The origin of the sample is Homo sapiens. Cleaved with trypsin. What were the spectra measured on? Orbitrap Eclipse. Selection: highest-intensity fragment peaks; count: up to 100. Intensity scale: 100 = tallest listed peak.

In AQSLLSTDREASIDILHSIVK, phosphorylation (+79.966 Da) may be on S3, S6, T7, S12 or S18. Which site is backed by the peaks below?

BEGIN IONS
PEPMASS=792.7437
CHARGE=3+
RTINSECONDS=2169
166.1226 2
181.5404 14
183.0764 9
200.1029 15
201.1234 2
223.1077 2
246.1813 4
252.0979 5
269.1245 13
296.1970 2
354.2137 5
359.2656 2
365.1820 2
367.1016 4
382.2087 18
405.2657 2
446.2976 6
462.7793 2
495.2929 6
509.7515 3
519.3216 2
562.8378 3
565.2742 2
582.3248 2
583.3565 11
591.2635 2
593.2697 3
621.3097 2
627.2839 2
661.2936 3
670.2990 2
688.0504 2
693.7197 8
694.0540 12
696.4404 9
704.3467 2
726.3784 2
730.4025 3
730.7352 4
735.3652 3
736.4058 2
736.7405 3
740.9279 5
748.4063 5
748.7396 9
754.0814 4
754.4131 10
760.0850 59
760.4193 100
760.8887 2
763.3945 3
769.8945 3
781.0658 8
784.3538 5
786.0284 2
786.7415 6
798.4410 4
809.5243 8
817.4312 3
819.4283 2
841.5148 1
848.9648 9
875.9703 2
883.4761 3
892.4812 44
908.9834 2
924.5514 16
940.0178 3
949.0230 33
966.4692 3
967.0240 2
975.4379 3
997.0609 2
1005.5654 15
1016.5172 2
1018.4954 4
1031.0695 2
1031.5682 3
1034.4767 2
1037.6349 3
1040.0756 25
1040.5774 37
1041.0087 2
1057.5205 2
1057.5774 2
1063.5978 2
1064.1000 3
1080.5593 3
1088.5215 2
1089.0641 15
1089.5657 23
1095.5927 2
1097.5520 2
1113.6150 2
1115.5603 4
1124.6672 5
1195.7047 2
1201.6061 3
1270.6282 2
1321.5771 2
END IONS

The modification is located at S3, i.e. AQS[Phospho]LLSTDREASIDILHSIVK. The modification must be on S3, not on S6, to fit y16++ at 892.4812, y17++ at 949.0230 and y18++ at 1005.5654. Supporting ion data: y16++ at 892.4812, y17++ at 949.0230 and y18++ at 1005.5654. Fit: S3, not T7. There is a fit between y16++ at 892.4812, y17++ at 949.0230 and y18++ at 1005.5654 and S3, and none between y16++ at 892.4812, y17++ at 949.0230 and y18++ at 1005.5654 and S12.

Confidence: almost certain, 99%
Annotated peaks: 183.0764 -> b2-NH3, 200.1029 -> b2, 201.1234 -> internal LS, 246.1813 -> y2, 269.1245 -> b3-H3PO4, 359.2656 -> y3, 367.1016 -> b3, 382.2087 -> b4-H3PO4, 405.2657 -> y7++, 446.2976 -> y4, 462.7793 -> y8++, 495.2929 -> b5-H3PO4, 519.3216 -> y9++, 562.8378 -> y10++, 565.2742 -> a5, 582.3248 -> b6-H3PO4, 583.3565 -> y5, 591.2635 -> b10++, 593.2697 -> b5, 621.3097 -> b12-H3PO4++, 661.2936 -> b12-H2O++, 670.2990 -> b12++, 696.4404 -> y6, 726.3784 -> y19+++, 735.3652 -> b14-H3PO4++, 740.9279 -> y13++, 760.0850 -> precursor-H3PO4+++, 760.4193 -> precursor-H3PO4+++ isotope, 784.3538 -> b14++, 786.7415 -> precursor-H2O+++, 798.4410 -> y14++, 809.5243 -> y7, 848.9648 -> y15++, 883.4761 -> y16-H2O++, 892.4812 -> y16++, 924.5514 -> y8, 940.0178 -> y17-H2O++, 949.0230 -> y17++, 997.0609 -> y18-NH3++, 1005.5654 -> y18++, 1037.6349 -> y9, 1040.0756 -> y19-H3PO4++, 1040.5774 -> y19-H3PO4++ isotope, 1057.5205 -> b19-NH3++, 1080.5593 -> y19-NH3++, 1089.0641 -> y19++, 1089.5657 -> y19++ isotope, 1115.5603 -> b20++, 1124.6672 -> y10, 1195.7047 -> y11, 1321.5771 -> b12-H2O